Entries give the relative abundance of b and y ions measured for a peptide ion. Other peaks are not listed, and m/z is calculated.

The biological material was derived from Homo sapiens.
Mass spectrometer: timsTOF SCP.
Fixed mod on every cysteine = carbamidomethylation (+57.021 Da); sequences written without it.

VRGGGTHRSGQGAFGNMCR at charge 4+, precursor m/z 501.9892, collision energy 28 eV
335.150 0.740 <y2>
411.228 0.137 <b8++>
466.190 0.822 <y3>
547.284 0.397 <b11++>
575.795 0.973 <b12++>
580.233 0.671 <y4>
611.313 0.616 <b13++>
637.254 1.000 <y5>
784.323 0.301 <y6>

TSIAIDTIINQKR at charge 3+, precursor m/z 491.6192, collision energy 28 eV
273.161 0.245 <y4++>
303.214 0.385 <y2>
329.703 0.355 <y5++>
373.208 1.000 <b4>
431.272 0.325 <y3>
436.769 0.445 <y7++>
494.283 0.275 <y8++>
545.315 0.385 <y4>
550.825 0.375 <y9++>
586.343 0.195 <y10++>
642.885 0.355 <y11++>
658.399 0.705 <y5>
686.401 0.510 <y12++>
771.484 0.225 <y6>
872.531 0.365 <y7>
987.558 0.325 <y8>
1100.642 0.250 <y9>
1171.679 0.130 <y10>

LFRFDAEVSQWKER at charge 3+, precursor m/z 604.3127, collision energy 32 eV
304.162 0.574 <y2>
309.672 0.752 <y4++>
417.217 0.915 <y6++>
417.261 0.822 <b3>
432.257 0.520 <y3>
440.222 0.558 <b7++>
466.751 0.333 <y7++>
531.272 0.535 <y8++>
597.301 0.604 <b10++>
618.336 1.000 <y4>
624.304 0.736 <y10++>
679.356 0.512 <b5>
690.341 0.395 <b11++>
746.394 0.357 <y5>
750.393 0.411 <b6>
754.388 0.736 <b12++>
833.426 0.504 <y6>
849.423 0.504 <y13++>
879.436 0.264 <b7>
932.495 0.171 <y7>
1061.537 0.457 <y8>

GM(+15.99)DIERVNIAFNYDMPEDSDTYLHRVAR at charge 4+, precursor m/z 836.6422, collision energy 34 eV
320.091 0.353 <b3>
376.238 0.604 <y6++>
433.175 0.482 <b4>
466.219 0.705 <b8++>
508.293 0.496 <y8++>
522.761 0.798 <b9++>
558.279 0.655 <b10++>
562.218 0.460 <b5>
565.807 0.640 <y9++>
609.323 0.561 <y10++>
631.814 0.173 <b11++>
666.836 0.072 <y11++>
688.835 0.432 <b12++>
718.319 0.834 <b6>
731.358 0.425 <y12++>
770.367 0.331 <b13++>
779.884 1.000 <y13++>
817.387 0.130 <b7>
845.404 0.669 <y14++>
902.918 0.460 <y15++>
931.430 0.065 <b8>
984.449 0.353 <y16++>
1015.580 0.072 <y8>
1041.471 0.245 <y17++>
1044.514 0.353 <b9>
1115.005 0.525 <y18++>
1115.551 0.065 <b10>
1150.524 0.403 <y19++>
1207.066 0.561 <y20++>

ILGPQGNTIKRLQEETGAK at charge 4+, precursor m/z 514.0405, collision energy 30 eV
218.150 0.458 <y2>
227.175 0.383 <b2>
275.171 1.000 <y3>
284.197 0.742 <b3>
376.219 0.833 <y4>
438.227 0.208 <y8++>
505.262 0.350 <y5>
509.308 0.400 <b5>
516.278 0.608 <y9++>
580.325 0.467 <y10++>
634.304 0.275 <y6>
636.867 0.642 <y11++>
680.373 0.483 <b7>
762.363 0.158 <y7>
772.923 0.533 <y14++>
836.952 0.592 <y15++>
885.479 0.500 <y16++>
913.990 0.650 <y17++>

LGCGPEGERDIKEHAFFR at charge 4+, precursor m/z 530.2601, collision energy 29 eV
322.187 0.265 <y2>
331.143 0.321 <b3>
339.180 0.302 <y5++>
388.165 0.383 <b4>
403.701 0.512 <y6++>
467.748 1.000 <y7++>
469.256 0.599 <y3>
524.290 0.383 <y8++>
540.293 0.519 <y4>
614.260 0.253 <b6>
677.352 0.407 <y5>
752.886 0.235 <y12++>
806.394 0.358 <y6>
817.408 0.463 <y13++>
865.934 0.389 <y14++>
894.445 0.438 <y15++>

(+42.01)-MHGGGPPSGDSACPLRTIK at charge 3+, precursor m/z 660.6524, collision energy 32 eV
311.117 0.515 <b2>
338.647 0.435 <b7++>
364.245 0.710 <y6++>
368.139 0.536 <b3>
382.163 0.362 <b8++>
425.160 0.283 <b4>
444.260 0.370 <y7++>
468.187 0.515 <b10++>
479.779 0.580 <y8++>
482.182 0.602 <b5>
511.703 0.348 <b11++>
517.346 0.667 <y4>
523.295 0.362 <y9++>
579.234 0.290 <b6>
580.808 0.558 <y10++>
630.430 0.341 <y5>
701.361 0.188 <y13++>
727.482 1.000 <y6>
749.888 0.536 <y14++>
763.319 0.420 <b8>
778.398 0.609 <y15++>
806.909 0.203 <y16++>
810.356 0.355 <b16++>
820.341 0.152 <b9>
835.420 0.225 <y17++>
887.513 0.348 <y7>
903.949 0.326 <y18++>
935.368 0.203 <b10>
1045.582 0.275 <y9>
1093.437 0.348 <b12>
1160.609 0.246 <y10>
1304.663 0.268 <y12>

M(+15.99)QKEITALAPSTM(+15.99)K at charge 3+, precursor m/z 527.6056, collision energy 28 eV
276.101 0.261 <b2>
290.144 0.349 <y5++>
294.148 0.151 <y2>
374.189 0.628 <b6++>
395.196 0.234 <y3>
404.196 0.128 <b3>
409.707 0.271 <b7++>
468.247 0.046 <y9++>
482.228 0.399 <y4>
501.768 0.321 <b9++>
533.239 0.367 <b4>
579.281 1.000 <y5>
650.318 0.275 <y6>
653.358 0.087 <y12++>
747.371 0.161 <b6>
763.402 0.523 <y7>
818.408 0.165 <b7>
931.492 0.156 <b8>

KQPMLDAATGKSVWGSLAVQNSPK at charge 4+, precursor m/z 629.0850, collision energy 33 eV
243.131 0.652 <b4++>
257.161 0.517 <b2>
331.198 0.573 <y3>
372.206 0.798 <y7++>
428.223 0.865 <b8++>
445.241 0.719 <y4>
485.254 0.112 <b4>
571.305 0.494 <b11++>
573.299 0.382 <y5>
598.338 0.225 <b5>
614.821 0.528 <b12++>
664.356 0.438 <b13++>
672.367 1.000 <y6>
713.365 0.494 <b6>
743.405 0.854 <y7>
757.395 0.202 <b14++>
784.402 0.214 <b7>
829.947 0.494 <y16++>
855.439 0.259 <b8>
856.489 0.270 <y8>
956.487 0.540 <b9>

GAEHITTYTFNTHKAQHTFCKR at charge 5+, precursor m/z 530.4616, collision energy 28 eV
395.167 0.660 <b4>
424.713 0.563 <y6++>
463.245 0.223 <y3>
488.743 0.854 <y7++>
508.251 0.466 <b5>
524.261 0.417 <y8++>
561.267 1.000 <b10++>
588.309 0.641 <y9++>
609.299 0.466 <b6>
610.313 0.320 <y4>
618.288 0.883 <b11++>
656.838 0.980 <y10++>
707.362 0.388 <y11++>
710.347 0.427 <b7>
711.361 0.631 <y5>
764.383 0.787 <y12++>
848.420 0.184 <y6>
888.442 0.602 <y14++>
976.478 0.922 <y7>
1047.515 0.417 <y8>
1175.610 0.592 <y9>

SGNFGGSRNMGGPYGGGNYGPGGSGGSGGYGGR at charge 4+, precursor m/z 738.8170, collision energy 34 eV
259.104 0.402 <b3>
289.162 0.816 <y3>
533.230 0.724 <b11++>
533.239 0.689 <y13++>
561.750 1.000 <y14++>
566.268 0.253 <y6>
643.281 0.621 <y15++>
710.322 0.103 <y8>
763.348 0.494 <b8>
767.343 0.805 <y9>
785.835 0.678 <y19++>
854.375 0.540 <y10>
877.391 0.437 <b9>
911.397 0.644 <y11>
915.884 0.437 <b19++>
915.893 0.253 <y21++>
968.418 0.379 <y12>

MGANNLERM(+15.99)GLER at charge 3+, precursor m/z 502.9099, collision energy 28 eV
304.162 0.611 <y2>
374.149 0.489 <b4>
389.205 0.503 <y6++>
417.246 0.381 <y3>
453.727 0.554 <y7++>
474.267 0.216 <y4>
488.192 0.302 <b5>
510.269 0.511 <y8++>
567.290 0.475 <y9++>
624.312 0.388 <y10++>
659.830 0.345 <y11++>
688.341 1.000 <y12++>

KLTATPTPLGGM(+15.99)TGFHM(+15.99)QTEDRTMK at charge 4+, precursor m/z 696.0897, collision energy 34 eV
306.689 1.000 <b6++>
343.234 0.202 <b3>
357.213 0.185 <b7++>
405.740 0.054 <b8++>
414.271 0.601 <b4>
515.319 0.780 <b5>
519.303 0.542 <b11++>
535.302 0.262 <y4>
612.372 0.054 <b6>
646.790 0.363 <y10++>
650.329 0.274 <y5>
713.419 0.583 <b7>
748.835 0.280 <y12++>
779.372 0.054 <y6>
880.419 0.238 <y7>
923.556 0.327 <b9>
929.898 0.428 <y16++>
986.440 0.286 <y17++>
1008.478 0.131 <y8>
1034.966 0.333 <y18++>

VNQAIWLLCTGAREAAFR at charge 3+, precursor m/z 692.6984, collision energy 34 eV
214.119 0.206 <b2>
322.187 0.189 <y2>
342.177 0.443 <b3>
393.224 0.159 <y3>
410.725 0.162 <y7++>
413.214 0.480 <b4>
439.236 0.236 <y8++>
464.262 0.277 <y4>
489.759 0.182 <y9++>
526.298 0.169 <b5>
569.775 0.250 <y10++>
593.304 0.068 <y5>
626.317 0.402 <y11++>
682.859 1.000 <y12++>
712.378 0.362 <b6>
775.898 0.824 <y13++>
806.917 0.297 <b14++>
825.462 0.071 <b7>
832.440 0.628 <y14++>
842.435 0.112 <b15++>
867.959 0.686 <y15++>
931.988 0.209 <y16++>
978.512 0.135 <y9>
989.010 0.152 <y17++>
1138.542 0.068 <y10>
1199.624 0.034 <b10>
1251.626 0.030 <y11>